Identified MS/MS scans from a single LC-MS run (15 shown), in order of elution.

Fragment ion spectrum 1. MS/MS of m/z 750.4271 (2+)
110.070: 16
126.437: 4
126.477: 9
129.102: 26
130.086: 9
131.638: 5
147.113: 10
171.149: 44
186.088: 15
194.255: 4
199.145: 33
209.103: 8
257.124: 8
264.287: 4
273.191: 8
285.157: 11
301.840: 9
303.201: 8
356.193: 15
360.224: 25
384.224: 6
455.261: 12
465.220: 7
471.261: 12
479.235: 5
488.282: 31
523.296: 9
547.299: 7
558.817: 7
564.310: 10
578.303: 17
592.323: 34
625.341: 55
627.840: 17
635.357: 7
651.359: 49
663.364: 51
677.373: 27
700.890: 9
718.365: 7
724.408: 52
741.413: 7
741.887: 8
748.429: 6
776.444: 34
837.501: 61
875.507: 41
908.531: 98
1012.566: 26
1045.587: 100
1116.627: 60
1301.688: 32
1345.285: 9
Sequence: VVGQAHAIVHQGGVK
Reliability: firm
Modified residues: none
Bonds covered: 13 of 14
Neutral mass: 1498.840 Da
Marked peaks:
- 110.070: imm. H
- 129.102: y1-H2O
- 130.086: y1-NH3
- 147.113: y1
- 171.149: a2
- 186.088: int GQ
- 199.145: b2
- 209.103: int AH
- 257.124: int GQA
- 285.157: int VGQ
- 303.201: y3
- 356.193: int VGQA
- 360.224: y4
- 384.224: b4
- 455.261: b5
- 471.261: y5-NH3
- 488.282: y5
- 523.296: y10++
- 558.817: y11++
- 592.323: b6
- 625.341: y6
- 627.840: b13++
- 651.359: y13++
- 663.364: b7
- 677.373: b14++
- 700.890: y14++
- 724.408: y7
- 741.413: precursor-H2O++
- 776.444: b8
- 837.501: y8
- 875.507: b9
- 908.531: y9
- 1012.566: b10
- 1045.587: y10
- 1116.627: y11

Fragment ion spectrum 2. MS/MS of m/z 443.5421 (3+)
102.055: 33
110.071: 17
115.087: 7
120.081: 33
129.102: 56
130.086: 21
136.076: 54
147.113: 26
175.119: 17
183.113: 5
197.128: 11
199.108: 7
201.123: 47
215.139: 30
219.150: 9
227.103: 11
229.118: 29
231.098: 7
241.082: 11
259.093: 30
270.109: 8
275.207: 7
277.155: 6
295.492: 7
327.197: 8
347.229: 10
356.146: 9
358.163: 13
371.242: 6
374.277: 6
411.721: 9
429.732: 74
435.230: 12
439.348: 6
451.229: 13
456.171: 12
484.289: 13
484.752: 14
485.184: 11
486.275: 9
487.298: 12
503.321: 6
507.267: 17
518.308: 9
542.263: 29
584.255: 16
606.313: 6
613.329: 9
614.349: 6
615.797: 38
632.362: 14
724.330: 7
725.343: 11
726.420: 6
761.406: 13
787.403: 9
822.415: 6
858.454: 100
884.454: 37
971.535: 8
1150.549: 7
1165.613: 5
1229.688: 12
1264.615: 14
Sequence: PQDDM(ox)LEHSLK
Reliability: good
Modified residues: oxidation on M5
Bonds covered: 6 of 10
Neutral mass: 1327.604 Da
Marked peaks:
- 102.055: imm. E
- 110.071: imm. H
- 129.102: y1-H2O
- 130.086: y1-NH3
- 147.113: y1
- 347.229: y3
- 456.171: b4
- 484.289: y4
- 613.329: y5
- 726.420: y6
Probable co-eluting peptide: VEELPEEEVKK, 3+, precursor 443.57. Ions: b2 229.118, y2 275.207, b3 358.163, y3 374.277, y4 503.321, y5 632.362, y6 761.406, y7 858.454, y8 971.535

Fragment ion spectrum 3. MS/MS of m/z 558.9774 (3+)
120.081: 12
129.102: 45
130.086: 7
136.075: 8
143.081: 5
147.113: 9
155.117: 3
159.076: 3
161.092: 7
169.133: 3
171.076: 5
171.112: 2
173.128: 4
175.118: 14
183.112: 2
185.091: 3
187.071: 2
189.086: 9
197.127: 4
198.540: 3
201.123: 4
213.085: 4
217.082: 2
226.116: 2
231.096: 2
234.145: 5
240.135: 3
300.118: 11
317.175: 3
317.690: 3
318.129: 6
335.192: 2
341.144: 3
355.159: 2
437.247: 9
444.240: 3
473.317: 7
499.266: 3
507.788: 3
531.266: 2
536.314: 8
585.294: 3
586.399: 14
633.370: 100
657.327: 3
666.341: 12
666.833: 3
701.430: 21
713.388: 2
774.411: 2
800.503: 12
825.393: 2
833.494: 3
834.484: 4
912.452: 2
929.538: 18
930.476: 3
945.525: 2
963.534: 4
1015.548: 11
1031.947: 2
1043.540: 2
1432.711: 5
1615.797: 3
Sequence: KAAQGEKESIPVYVR
Reliability: firm
Modified residues: none
Bonds covered: 6 of 14
Neutral mass: 1673.910 Da
Marked peaks:
- 136.075: imm. Y
- 175.118: y1
- 183.112: b2-NH3
- 437.247: y3
- 536.314: y4
- 585.294: b6
- 633.370: y5
- 713.388: b7
Probable co-eluting peptide: TSEVDLGIRK, 2+, precursor 559.31. Ions: y1 147.113, b2 189.086, b3 318.129, y4 473.317, y5 586.399, y8 929.538

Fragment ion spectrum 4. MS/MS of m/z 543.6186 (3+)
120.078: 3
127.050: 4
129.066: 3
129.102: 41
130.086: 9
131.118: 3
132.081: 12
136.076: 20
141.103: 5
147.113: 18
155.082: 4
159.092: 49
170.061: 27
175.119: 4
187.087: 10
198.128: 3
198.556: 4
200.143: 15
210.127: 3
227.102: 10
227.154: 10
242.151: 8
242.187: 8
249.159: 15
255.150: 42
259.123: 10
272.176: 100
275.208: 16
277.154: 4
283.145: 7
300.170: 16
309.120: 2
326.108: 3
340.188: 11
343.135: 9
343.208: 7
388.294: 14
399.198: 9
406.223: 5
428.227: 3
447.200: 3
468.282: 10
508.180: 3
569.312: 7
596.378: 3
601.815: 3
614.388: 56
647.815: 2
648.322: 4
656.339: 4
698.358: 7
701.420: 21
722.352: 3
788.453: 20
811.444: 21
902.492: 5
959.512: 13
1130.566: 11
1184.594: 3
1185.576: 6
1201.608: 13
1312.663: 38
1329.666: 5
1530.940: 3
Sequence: WIQAGNGNSSPELKK
Reliability: firm
Modified residues: none
Bonds covered: 11 of 14
Neutral mass: 1627.834 Da
Marked peaks:
- 129.066: int AG
- 129.102: y1-H2O
- 130.086: y1-NH3
- 147.113: y1
- 159.092: imm. W
- 227.102: int PE
- 242.151: int IQ
- 242.187: int LK
- 272.176: a2
- 275.208: y2
- 300.170: b2
- 340.188: int PEL
- 343.135: int GNGN
- 388.294: y3
- 428.227: b3
- 468.282: int PELK
- 596.378: y5-H2O
- 614.388: y5
- 656.339: y13-H2O++
- 701.420: y6
- 788.453: y7
- 902.492: y8
- 959.512: y9
- 1130.566: y11
- 1184.594: y12-NH3
- 1201.608: y12
- 1312.663: y13-NH3
- 1329.666: y13

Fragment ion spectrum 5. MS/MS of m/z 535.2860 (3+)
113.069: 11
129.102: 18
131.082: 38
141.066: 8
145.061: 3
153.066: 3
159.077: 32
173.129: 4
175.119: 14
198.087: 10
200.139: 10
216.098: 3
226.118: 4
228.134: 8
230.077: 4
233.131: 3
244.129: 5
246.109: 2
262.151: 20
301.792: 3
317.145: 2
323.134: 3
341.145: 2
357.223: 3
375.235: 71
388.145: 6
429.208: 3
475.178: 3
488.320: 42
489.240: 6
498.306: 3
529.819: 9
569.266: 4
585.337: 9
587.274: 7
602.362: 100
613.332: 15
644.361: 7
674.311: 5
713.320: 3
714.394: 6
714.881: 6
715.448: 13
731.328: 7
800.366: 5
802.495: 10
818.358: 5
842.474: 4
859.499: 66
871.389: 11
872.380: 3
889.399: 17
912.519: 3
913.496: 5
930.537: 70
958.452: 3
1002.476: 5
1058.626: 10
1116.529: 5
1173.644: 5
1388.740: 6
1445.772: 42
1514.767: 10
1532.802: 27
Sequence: ASGTNDKAGSINILSR
Reliability: firm
Modified residues: none
Bonds covered: 13 of 15
Neutral mass: 1602.836 Da
Marked peaks:
- 131.082: a2
- 141.066: b2-H2O
- 145.061: int SG
- 159.077: b2
- 175.119: y1
- 198.087: b3-H2O
- 200.139: int KA
- 216.098: b3
- 228.134: int IN
- 230.077: int ND
- 244.129: int DK
- 246.109: int SGT
- 262.151: y2
- 317.145: b4
- 357.223: y3-H2O
- 375.235: y3
- 388.145: int GTND
- 429.208: int NDKA
- 488.320: y4
- 529.819: y10++
- 585.337: y5-NH3
- 602.362: y5
- 644.361: y12++
- 674.311: b7
- 714.881: y14-NH3++
- 715.448: y6
- 842.474: y8-NH3
- 859.499: y8
- 871.389: b10-H2O
- 872.380: b10-NH3
- 889.399: b10
- 912.519: y9-H2O
- 930.537: y9
- 1002.476: b11
- 1058.626: y10
- 1116.529: b12
- 1388.740: y13
- 1445.772: y14
- 1532.802: y15

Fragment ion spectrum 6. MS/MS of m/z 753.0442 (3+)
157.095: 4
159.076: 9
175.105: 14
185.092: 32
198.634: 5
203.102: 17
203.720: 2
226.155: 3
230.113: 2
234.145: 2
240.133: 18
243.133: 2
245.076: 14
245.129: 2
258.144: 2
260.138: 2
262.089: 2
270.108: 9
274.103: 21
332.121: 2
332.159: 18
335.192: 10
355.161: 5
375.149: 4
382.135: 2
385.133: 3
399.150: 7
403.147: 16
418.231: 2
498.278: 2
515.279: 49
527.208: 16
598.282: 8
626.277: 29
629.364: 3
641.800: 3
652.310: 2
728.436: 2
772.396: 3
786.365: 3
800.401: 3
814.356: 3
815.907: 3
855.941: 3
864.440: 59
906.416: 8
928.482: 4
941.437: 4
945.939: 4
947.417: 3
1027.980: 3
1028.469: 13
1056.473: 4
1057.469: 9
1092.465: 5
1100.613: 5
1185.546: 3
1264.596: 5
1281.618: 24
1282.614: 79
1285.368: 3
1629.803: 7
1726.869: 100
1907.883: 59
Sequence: SADEKPSAAANDAVLASAAEGRR
Reliability: good
Modified residues: none
Bonds covered: 7 of 22
Neutral mass: 2256.111 Da
Marked peaks:
- 159.076: b2
- 230.113: int SAA
- 274.103: b3
- 375.149: a4
- 385.133: b4-H2O
- 403.147: b4
- 786.365: b8
- 800.401: y8-NH3
- 1100.613: y11
- 1629.803: y17
- 1726.869: y18

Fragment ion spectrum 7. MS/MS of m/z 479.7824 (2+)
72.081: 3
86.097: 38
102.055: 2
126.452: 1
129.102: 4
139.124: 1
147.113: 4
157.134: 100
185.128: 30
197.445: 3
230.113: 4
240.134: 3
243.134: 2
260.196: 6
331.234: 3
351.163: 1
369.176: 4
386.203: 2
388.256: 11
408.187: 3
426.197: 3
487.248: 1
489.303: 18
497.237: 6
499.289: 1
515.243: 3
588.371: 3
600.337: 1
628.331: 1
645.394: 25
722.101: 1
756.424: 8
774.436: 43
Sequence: AIEGVTGALK
Reliability: firm
Modified residues: none
Bonds covered: 8 of 9
Neutral mass: 957.550 Da
Marked peaks:
- 72.081: imm. V
- 86.097: imm. L/I
- 102.055: imm. E
- 129.102: y1-H2O
- 147.113: y1
- 157.134: a2
- 185.128: b2
- 230.113: int TGA
- 243.134: int IE
- 260.196: y2
- 331.234: y3
- 388.256: y4
- 489.303: y5
- 588.371: y6
- 600.337: a7
- 628.331: b7
- 645.394: y7
- 756.424: y8-H2O
- 774.436: y8

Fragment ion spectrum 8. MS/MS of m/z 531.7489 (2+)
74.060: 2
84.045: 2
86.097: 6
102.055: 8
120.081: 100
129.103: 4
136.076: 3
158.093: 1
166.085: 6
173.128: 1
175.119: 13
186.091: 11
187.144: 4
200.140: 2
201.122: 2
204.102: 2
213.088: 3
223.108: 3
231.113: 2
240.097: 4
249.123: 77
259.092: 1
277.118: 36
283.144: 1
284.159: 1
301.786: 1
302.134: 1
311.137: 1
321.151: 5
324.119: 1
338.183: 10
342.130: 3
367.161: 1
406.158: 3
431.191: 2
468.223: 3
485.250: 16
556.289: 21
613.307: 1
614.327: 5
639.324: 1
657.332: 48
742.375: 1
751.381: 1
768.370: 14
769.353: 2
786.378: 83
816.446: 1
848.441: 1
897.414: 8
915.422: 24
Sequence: FEETAFYR
Reliability: firm
Modified residues: none
Bonds covered: 7 of 7
Neutral mass: 1061.483 Da
Marked peaks:
- 74.060: imm. T
- 84.045: imm. E-H2O
- 102.055: imm. E
- 120.081: imm. F
- 136.076: imm. Y
- 158.093: y1-NH3
- 175.119: y1
- 249.123: a2
- 259.092: int EE
- 277.118: b2
- 283.144: int FY-CO
- 302.134: int ETA
- 311.137: int FY
- 321.151: y2-NH3
- 338.183: y2
- 406.158: b3
- 468.223: y3-NH3
- 485.250: y3
- 556.289: y4
- 639.324: y5-H2O
- 657.332: y5
- 768.370: y6-H2O
- 769.353: y6-NH3
- 786.378: y6
- 897.414: y7-H2O
- 915.422: y7

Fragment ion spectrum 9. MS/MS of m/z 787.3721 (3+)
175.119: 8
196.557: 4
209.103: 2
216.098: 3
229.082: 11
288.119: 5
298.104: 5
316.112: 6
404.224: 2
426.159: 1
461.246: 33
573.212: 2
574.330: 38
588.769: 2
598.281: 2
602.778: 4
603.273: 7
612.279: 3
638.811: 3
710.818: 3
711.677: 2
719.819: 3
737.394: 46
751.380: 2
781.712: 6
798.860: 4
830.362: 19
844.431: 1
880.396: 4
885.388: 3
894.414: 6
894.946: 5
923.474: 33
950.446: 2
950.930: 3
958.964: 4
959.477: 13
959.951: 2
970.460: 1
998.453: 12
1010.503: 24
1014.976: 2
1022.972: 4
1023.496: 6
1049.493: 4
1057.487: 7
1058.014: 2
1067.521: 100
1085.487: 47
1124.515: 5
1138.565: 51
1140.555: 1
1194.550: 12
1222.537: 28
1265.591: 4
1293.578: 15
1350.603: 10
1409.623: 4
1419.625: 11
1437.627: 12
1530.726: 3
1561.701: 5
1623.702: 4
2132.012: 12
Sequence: (ac)-ADSQETRPASHAGSWYLGSAAR
Reliability: firm
Modified residues: acetylation on the N-terminus
Bonds covered: 16 of 21
Neutral mass: 2359.094 Da
Marked peaks:
- 175.119: y1
- 209.103: int HA
- 216.098: int SQ
- 229.082: b2
- 288.119: a3
- 298.104: b3-H2O
- 316.112: b3
- 404.224: y4
- 426.159: b4-H2O
- 461.246: y5
- 573.212: b5
- 574.330: y6
- 602.778: b11-H2O++
- 710.818: b14-NH3++
- 737.394: y7
- 830.362: b7
- 885.388: b16-NH3++
- 923.474: y8
- 950.446: b17++
- 958.964: y18++
- 970.460: a9
- 998.453: b9
- 1010.503: y9
- 1057.487: a10
- 1058.014: y20-NH3++
- 1067.521: y10
- 1085.487: b10
- 1138.565: y11
- 1194.550: a11
- 1222.537: b11
- 1265.591: a12
- 1293.578: b12
- 1350.603: b13
- 1419.625: b14-H2O
- 1437.627: b14
- 1530.726: y15
- 1623.702: b15
- 2132.012: y20

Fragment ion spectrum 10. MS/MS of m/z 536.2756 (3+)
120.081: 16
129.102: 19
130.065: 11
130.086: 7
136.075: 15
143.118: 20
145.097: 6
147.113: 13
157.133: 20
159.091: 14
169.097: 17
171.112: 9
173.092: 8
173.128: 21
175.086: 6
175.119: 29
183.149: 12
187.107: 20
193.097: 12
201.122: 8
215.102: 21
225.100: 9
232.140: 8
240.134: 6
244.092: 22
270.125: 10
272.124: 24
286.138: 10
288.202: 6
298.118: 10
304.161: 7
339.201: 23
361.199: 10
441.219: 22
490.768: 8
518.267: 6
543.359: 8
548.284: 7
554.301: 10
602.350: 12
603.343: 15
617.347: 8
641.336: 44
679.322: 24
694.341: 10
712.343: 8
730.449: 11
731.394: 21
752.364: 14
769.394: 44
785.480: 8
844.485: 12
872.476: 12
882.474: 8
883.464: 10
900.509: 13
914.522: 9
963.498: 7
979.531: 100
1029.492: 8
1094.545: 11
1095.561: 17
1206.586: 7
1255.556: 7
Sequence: VDGLQDPLQSIHER
Reliability: firm
Modified residues: none
Bonds covered: 10 of 13
Neutral mass: 1605.805 Da
Marked peaks:
- 175.119: y1
- 187.107: a2
- 215.102: b2
- 272.124: b3
- 286.138: int DGL
- 304.161: y2
- 339.201: int PLQ
- 441.219: y3
- 554.301: y4
- 641.336: y5
- 752.364: y6-NH3
- 769.394: y6
- 882.474: y7
- 979.531: y8

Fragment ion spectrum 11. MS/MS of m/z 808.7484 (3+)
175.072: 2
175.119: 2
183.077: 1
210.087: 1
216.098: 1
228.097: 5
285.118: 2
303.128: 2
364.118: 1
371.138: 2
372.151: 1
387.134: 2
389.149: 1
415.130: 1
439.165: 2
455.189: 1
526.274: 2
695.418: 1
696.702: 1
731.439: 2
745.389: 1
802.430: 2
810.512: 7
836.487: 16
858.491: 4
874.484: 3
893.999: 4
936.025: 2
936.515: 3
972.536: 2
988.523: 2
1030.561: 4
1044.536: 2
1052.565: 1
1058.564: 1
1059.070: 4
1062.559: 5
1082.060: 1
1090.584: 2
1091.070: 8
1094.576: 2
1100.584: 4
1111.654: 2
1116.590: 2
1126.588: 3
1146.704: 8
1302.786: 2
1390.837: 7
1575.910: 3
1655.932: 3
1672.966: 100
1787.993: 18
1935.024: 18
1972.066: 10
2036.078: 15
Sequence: SSAGSTM(ox)DPNASRPPAAPAIQILR
Reliability: good
Modified residues: oxidation on M7
Bonds covered: 9 of 23
Neutral mass: 2423.223 Da
Marked peaks:
- 175.072: b2
- 175.119: y1
- 228.097: b3-H2O
- 285.118: b4-H2O
- 303.128: b4
- 372.151: b5-H2O
- 695.418: y13++
- 810.512: y7
- 836.487: y16++
- 893.999: y17++
- 1052.565: y20-H2O++
- 1116.590: y22-H2O++
- 1146.704: y11
- 1302.786: y12

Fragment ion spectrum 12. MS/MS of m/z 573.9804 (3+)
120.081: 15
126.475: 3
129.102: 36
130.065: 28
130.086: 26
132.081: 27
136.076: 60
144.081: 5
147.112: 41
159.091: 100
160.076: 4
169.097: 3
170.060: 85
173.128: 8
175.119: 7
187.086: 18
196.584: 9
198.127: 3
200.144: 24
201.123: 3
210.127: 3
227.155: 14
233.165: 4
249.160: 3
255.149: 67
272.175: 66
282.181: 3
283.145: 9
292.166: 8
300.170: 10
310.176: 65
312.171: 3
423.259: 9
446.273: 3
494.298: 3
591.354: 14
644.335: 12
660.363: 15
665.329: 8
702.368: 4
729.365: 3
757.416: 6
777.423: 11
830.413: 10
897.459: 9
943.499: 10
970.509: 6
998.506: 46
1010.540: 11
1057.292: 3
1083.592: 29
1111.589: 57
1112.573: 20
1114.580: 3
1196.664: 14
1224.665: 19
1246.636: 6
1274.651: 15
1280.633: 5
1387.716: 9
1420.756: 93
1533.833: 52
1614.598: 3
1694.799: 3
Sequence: WLTGTIRDWPALYK
Reliability: firm
Modified residues: none
Bonds covered: 9 of 13
Neutral mass: 1718.919 Da
Marked peaks:
- 129.102: y1-H2O
- 130.086: y1-NH3
- 136.076: imm. Y
- 147.112: y1
- 159.091: imm. W
- 169.097: int PA
- 272.175: a2
- 282.181: int PAL
- 292.166: y2-H2O
- 300.170: b2
- 310.176: y2
- 423.259: y3
- 494.298: y4
- 591.354: y5
- 660.363: y11++
- 702.368: y12-NH3++
- 777.423: y6
- 943.499: b8
- 1280.633: b11-NH3
- 1420.756: y12
- 1533.833: y13

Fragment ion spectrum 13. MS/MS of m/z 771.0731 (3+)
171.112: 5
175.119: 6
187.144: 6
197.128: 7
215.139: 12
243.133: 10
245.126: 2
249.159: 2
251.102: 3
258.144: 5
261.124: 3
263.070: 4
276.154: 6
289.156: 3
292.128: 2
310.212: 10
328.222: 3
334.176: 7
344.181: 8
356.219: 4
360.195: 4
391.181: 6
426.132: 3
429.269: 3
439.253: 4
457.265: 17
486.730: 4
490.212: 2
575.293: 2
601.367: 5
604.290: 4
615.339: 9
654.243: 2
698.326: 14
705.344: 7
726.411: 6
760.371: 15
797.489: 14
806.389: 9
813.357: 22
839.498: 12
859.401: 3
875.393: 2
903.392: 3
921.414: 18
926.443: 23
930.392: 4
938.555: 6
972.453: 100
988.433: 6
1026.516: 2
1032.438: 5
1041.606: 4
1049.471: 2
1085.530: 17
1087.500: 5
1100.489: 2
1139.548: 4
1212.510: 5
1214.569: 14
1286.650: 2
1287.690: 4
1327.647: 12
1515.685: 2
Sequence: LRDIEVLVQSAVEEDPELEK
Reliability: good
Modified residues: none
Bonds covered: 8 of 19
Neutral mass: 2310.197 Da
Marked peaks:
- 258.144: y2-H2O
- 276.154: y2
- 615.339: y5
- 726.411: b6
- 839.498: b7
- 859.401: y7
- 938.555: b8
- 988.433: y8
- 1087.500: y9

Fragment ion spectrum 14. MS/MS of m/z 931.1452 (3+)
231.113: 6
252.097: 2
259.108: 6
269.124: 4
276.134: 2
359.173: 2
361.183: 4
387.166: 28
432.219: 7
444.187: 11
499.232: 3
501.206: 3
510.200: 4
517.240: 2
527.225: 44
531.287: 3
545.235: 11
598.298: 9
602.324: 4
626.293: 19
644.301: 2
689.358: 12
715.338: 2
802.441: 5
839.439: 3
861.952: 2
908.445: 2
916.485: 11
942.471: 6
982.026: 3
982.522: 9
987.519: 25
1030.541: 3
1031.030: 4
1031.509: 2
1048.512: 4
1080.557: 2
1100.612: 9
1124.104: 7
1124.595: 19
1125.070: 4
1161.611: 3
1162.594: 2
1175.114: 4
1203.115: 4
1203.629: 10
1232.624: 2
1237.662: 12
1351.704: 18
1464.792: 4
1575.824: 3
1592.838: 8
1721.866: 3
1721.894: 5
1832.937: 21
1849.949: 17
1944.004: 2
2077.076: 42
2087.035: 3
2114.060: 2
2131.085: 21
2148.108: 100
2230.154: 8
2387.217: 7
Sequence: (pyro)-QFQGTVANIQEQINHLANLSAVAGER
Reliability: firm
Modified residues: cyclisation to pyroglutamate on the N-terminus
Bonds covered: 22 of 25
Neutral mass: 2790.414 Da
Marked peaks:
- 231.113: a2
- 259.108: b2
- 276.134: int FQ
- 359.173: a3
- 361.183: y3
- 387.166: b3
- 432.219: y4
- 444.187: b4
- 517.240: a5
- 527.225: b5-H2O
- 531.287: y5
- 545.235: b5
- 602.324: y6
- 626.293: b6-H2O
- 644.301: b6
- 689.358: y7
- 715.338: b7
- 802.441: y8
- 916.485: y9
- 942.471: b9
- 982.026: y18++
- 987.519: y10
- 1100.612: y11
- 1124.104: y21++
- 1237.662: y12
- 1351.704: y13
- 1464.792: y14
- 1575.824: y15-NH3
- 1592.838: y15
- 1721.894: y16
- 1832.937: y17-NH3
- 1849.949: y17
- 2077.076: y19
- 2131.085: y20-NH3
- 2148.108: y20
- 2230.154: y21-NH3
- 2387.217: y23-H2O

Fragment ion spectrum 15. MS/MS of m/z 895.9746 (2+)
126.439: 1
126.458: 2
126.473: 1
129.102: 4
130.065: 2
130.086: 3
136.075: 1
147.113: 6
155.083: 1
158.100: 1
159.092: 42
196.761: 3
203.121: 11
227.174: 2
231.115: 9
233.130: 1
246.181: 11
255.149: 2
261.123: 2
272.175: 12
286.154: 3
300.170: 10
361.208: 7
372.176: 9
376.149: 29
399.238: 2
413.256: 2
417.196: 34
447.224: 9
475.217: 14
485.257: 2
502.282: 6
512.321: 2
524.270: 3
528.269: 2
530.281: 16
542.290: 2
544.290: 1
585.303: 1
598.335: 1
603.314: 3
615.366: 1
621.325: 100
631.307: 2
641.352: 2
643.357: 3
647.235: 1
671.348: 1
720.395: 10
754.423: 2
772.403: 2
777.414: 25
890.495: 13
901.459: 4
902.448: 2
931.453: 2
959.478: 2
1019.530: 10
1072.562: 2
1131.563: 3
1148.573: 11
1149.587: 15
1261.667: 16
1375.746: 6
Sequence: MVWLLEELGVPYDVK
Reliability: firm
Modified residues: none
Bonds covered: 13 of 14
Neutral mass: 1789.935 Da
Marked peaks:
- 129.102: y1-H2O
- 130.086: y1-NH3
- 136.075: imm. Y
- 147.113: y1
- 159.092: imm. W
- 203.121: a2
- 227.174: int LL
- 231.115: b2
- 233.130: int PY-CO
- 246.181: y2
- 261.123: int PY
- 272.175: int WL-CO
- 286.154: int VW
- 300.170: int WL
- 361.208: y3
- 372.176: int LEE
- 376.149: int PYD
- 399.238: int VWL
- 413.256: int WLL
- 417.196: b3
- 475.217: int VPYD
- 485.257: int LLEE
- 502.282: a4
- 512.321: int VWLL
- 524.270: y4
- 530.281: b4
- 603.314: y5-H2O
- 615.366: a5
- 621.325: y5
- 643.357: b5
- 720.395: y6
- 772.403: b6
- 777.414: y7
- 890.495: y8
- 901.459: b7
- 1019.530: y9
- 1131.563: y10-NH3
- 1148.573: y10
- 1261.667: y11

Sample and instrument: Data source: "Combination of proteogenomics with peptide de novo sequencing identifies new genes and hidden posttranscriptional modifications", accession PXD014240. Derived from Sordaria macrospora. Recorded for this sample: strain: R19027 (wild type); genotype: wild type; genome: PRJNA391581; material: mycelium; time: 7 days; medium: BMM liquid medium; method: trypsin digestion, pH 8. The protease here was trypsin.